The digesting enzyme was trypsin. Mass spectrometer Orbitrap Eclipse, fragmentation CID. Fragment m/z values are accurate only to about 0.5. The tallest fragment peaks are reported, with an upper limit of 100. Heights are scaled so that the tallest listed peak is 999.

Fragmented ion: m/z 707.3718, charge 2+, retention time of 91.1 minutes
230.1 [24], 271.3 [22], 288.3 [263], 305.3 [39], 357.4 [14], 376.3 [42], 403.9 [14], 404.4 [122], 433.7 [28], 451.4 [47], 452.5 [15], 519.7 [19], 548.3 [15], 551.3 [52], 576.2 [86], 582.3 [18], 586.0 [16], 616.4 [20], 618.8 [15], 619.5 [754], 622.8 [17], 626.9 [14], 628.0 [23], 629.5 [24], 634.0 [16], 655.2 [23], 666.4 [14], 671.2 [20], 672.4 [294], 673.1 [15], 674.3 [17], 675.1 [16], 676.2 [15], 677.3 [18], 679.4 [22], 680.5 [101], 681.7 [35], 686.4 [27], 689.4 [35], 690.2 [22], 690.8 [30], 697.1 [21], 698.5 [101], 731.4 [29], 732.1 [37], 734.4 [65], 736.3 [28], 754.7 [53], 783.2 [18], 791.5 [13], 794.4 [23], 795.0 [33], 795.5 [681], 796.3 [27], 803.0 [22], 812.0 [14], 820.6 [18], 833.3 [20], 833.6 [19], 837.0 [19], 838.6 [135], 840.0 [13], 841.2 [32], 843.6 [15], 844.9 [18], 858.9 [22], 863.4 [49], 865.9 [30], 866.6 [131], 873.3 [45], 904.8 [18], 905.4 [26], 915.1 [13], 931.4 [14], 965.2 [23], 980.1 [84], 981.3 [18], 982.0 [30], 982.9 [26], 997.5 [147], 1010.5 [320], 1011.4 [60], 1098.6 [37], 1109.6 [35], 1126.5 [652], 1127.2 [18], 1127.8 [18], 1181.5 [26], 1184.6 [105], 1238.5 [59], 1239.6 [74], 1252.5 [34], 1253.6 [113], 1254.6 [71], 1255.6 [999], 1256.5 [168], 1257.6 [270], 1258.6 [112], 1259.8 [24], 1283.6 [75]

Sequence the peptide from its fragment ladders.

Precursor: m/z 707.3718; charge: 2+; neutral mass: 1412.729 Da.

y ladder (C-terminus first), start = water + proton (19.018):
y2 288.3: +269.3 = a gap (could be L/I + R, in either order)
y ion 619.5: +331.2 = an unassigned stretch
y ion 734.4: +114.9 = D
y ion 863.4: +129.0 = E
y ion 1010.5: +147.1 = F
Beyond the last y ion, up to the whole peptide (MH+): 403.2 = V with the terminal +304.21

b ladder, read from the N-terminal end, beginning with a proton (1.007):
b1 404.4: +403.4 = V with the terminal +304.21
b2 551.3: +146.9 = F
b3 680.5: +129.2 = E
b4 795.5: +115.0 = D
b5 866.6: +71.1 = A
b6 997.5: +130.9 = M
b7 1126.5: +129.0 = E
b8 1239.6: +113.1 = L/I
Final b -> MH+ less water: 156.1 = R

The match is [TMTpro]-VFEDAMEIR (calculated mass 1412.729 Da). These steps cannot tell L from I.

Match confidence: 0.99
Fragment matches: {"271.3": "y2-17", "288.3": "y2", "376.3": "a1", "404.4": "b1", "551.3": "b2", "619.5": "y5", "680.5": "b3", "681.7": "b3 iso1", "698.5": "prec-18(2+)", "734.4": "y6", "795.5": "b4", "796.3": "b4 iso1", "838.6": "a5", "863.4": "y7", "866.6": "b5", "997.5": "b6", "1010.5": "y8", "1011.4": "y8 iso1", "1098.6": "a7", "1126.5": "b7", "1239.6": "b8"}